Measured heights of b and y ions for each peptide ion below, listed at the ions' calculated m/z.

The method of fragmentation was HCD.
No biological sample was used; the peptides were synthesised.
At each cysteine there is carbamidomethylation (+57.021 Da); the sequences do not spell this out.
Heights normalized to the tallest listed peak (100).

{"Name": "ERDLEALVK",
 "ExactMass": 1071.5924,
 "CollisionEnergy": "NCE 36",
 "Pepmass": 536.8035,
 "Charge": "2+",
 "m_z": [147.113, 246.181, 286.151, 322.156, 357.674, 359.265, 401.178, 430.302, 472.282, 514.262, 559.345, 643.305, 672.429, 714.342, 787.456, 827.426, 926.494],
 "h": [50, 26, 3, 2, 5, 3, 5, 5, 5, 4, 2, 32, 1, 93, 2, 100, 20],
 "assignment": ["y1", "y2", "b2", "b5^2", "b6^2", "y3", "b3", "y4", "y8^2", "b4", "y5", "b5", "y6", "b6", "y7", "b7", "b8"]}

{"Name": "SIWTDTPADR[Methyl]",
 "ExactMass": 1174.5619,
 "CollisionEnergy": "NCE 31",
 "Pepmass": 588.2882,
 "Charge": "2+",
 "m_z": [189.135, 201.123, 387.203, 472.251, 488.230, 573.299, 688.326, 789.374, 975.453],
 "h": [28, 29, 9, 52, 16, 60, 79, 100, 78],
 "assignment": ["y1", "b2", "b3", "y4", "y8^2", "y5", "y6", "y7", "y8"]}

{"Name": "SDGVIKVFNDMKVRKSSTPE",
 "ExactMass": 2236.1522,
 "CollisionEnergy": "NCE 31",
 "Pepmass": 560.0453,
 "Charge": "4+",
 "m_z": [148.060, 203.066, 245.113, 260.088, 346.161, 359.156, 472.240, 516.296, 538.275, 546.615, 573.319, 581.816, 589.314, 627.008, 631.340, 639.330, 660.031, 665.023, 679.038, 696.351, 697.374, 699.404, 717.376, 769.885, 804.421, 819.419, 883.467, 940.009],
 "h": [30, 44, 80, 21, 2, 6, 4, 5, 1, 1, 1, 20, 24, 33, 1, 7, 10, 17, 100, 13, 9, 4, 34, 20, 2, 32, 13, 5],
 "assignment": ["y1", "b2", "y2", "b3", "y3", "b4", "b5", "y9^2", "b10^2", "y14^3", "b15^3", "y10^2", "y15^3", "y16^3", "b17^3", "y11^2", "y17^3", "b18^3", "y18^3", "y12^2", "b19^3", "b7", "b13^2", "y13^2", "y7", "y14^2", "y15^2", "y16^2"]}

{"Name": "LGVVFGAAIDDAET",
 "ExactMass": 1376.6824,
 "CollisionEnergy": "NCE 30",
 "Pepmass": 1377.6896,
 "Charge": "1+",
 "m_z": [171.113, 249.108, 270.181, 369.250, 516.318, 550.199, 573.340, 644.377, 663.283, 715.414, 734.320, 828.498, 862.379, 943.525, 1009.447, 1058.552, 1129.589],
 "h": [7, 4, 59, 35, 13, 4, 18, 38, 8, 100, 8, 18, 6, 6, 13, 8, 7],
 "assignment": ["b2", "y2", "b3", "b4", "b5", "y5", "b6", "b7", "y6", "b8", "y7", "b9", "y9", "b10", "y10", "b11", "b12"]}

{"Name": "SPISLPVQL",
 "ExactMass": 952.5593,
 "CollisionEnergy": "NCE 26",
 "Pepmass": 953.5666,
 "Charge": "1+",
 "m_z": [260.160, 298.176, 385.208, 456.282, 498.292, 569.366, 595.345, 656.398, 694.413, 822.472],
 "h": [14, 6, 9, 100, 19, 10, 3, 3, 9, 9],
 "assignment": ["y2", "b3", "b4", "y4", "b5", "y5", "b6", "y6", "b7", "b8"]}

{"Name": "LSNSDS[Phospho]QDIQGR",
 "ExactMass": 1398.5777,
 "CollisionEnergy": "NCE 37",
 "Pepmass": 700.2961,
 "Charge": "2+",
 "m_z": [175.119, 201.123, 232.140, 360.199, 473.283, 588.310, 716.369, 1085.426],
 "h": [54, 28, 98, 100, 89, 78, 31, 25],
 "assignment": ["y1", "b2", "y2", "y3", "y4", "y5", "y6", "y9"]}

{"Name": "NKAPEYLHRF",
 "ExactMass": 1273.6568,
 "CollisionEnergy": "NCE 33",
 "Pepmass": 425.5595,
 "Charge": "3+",
 "m_z": [166.086, 230.127, 243.145, 270.642, 286.669, 314.182, 322.187, 368.200, 411.235, 432.722, 459.246, 477.246, 481.248, 516.767, 540.278, 572.330, 580.814, 703.341, 735.394, 864.436, 961.489, 1032.526],
 "h": [2, 21, 12, 1, 12, 20, 19, 7, 4, 4, 100, 2, 74, 16, 15, 49, 3, 7, 42, 24, 19, 1],
 "assignment": ["y1", "y3^2", "b2", "b5^2", "y4^2", "b3", "y2", "y5^2", "b4", "y6^2", "y3", "b8^2", "y7^2", "y8^2", "b5", "y4", "y9^2", "b6", "y5", "y6", "y7", "y8"]}

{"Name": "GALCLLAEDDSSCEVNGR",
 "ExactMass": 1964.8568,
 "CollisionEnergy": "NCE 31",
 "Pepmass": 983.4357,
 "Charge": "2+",
 "m_z": [175.119, 232.140, 242.150, 346.183, 402.181, 445.252, 515.265, 574.294, 628.349, 734.325, 821.357, 908.389, 1023.416, 1138.443, 1267.486, 1338.523, 1451.607, 1564.691],
 "h": [28, 15, 39, 13, 21, 14, 23, 7, 7, 11, 13, 36, 28, 28, 44, 100, 41, 16],
 "assignment": ["y1", "y2", "b3", "y3", "b4", "y4", "b5", "y5", "b6", "y6", "y7", "y8", "y9", "y10", "y11", "y12", "y13", "y14"]}

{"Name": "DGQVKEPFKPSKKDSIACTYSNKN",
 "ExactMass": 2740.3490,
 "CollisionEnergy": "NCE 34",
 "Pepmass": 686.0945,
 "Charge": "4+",
 "m_z": [133.061, 173.056, 261.156, 301.114, 313.151, 363.674, 375.199, 376.201, 377.690, 400.183, 443.690, 462.231, 515.272, 528.278, 563.798, 595.656, 614.312, 619.335, 625.294, 657.320, 672.679, 695.686, 706.361, 726.342, 735.409, 754.373, 789.727, 836.439, 856.917, 886.372, 892.981, 901.441, 928.499, 957.409, 1029.536, 1043.025],
 "h": [43, 29, 33, 100, 29, 3, 18, 3, 4, 34, 5, 45, 4, 8, 5, 6, 3, 13, 34, 75, 6, 4, 10, 30, 5, 9, 4, 4, 27, 23, 7, 28, 12, 14, 8, 5],
 "assignment": ["y1", "b2", "y2", "b3", "y5^2", "y6^2", "y3", "b10^3", "b7^2", "b4", "y7^2", "y4", "b9^2", "b5", "b10^2", "b16^3", "y16^3", "b17^3", "y5", "b6", "b18^3", "y18^3", "b19^3", "y6", "b13^2", "b7", "b21^3", "b15^2", "y15^2", "y7", "b16^2", "b8", "b17^2", "y8", "b9", "y18^2"]}